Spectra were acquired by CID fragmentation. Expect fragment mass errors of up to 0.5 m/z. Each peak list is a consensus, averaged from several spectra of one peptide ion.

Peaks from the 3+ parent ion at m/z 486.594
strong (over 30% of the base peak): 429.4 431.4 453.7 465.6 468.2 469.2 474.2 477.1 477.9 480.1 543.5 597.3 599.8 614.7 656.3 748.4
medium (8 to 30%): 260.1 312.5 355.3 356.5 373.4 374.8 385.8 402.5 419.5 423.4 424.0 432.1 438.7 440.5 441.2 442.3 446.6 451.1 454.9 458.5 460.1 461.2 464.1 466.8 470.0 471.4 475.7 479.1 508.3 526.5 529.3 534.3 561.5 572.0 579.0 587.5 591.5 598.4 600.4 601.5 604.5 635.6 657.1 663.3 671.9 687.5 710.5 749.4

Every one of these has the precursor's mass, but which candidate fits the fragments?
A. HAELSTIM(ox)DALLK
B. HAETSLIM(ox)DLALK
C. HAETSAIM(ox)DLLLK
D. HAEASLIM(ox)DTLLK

(C)
The b and y ions that match come to 7 for A, 6 for B, 16 for C and 6 for D.

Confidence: 99%
Assignments: y2 (260.1), y3 (373.4), y6 (748.4), y6²⁺ (374.8), y7²⁺ (431.4), b6 (597.3), b7 (710.5), b8²⁺ (429.4), b10²⁺ (543.5), b11²⁺ (599.8), b12²⁺ (656.3), b5-H2O (508.3), b6 M+1 (598.4), y6 M+1 (749.4)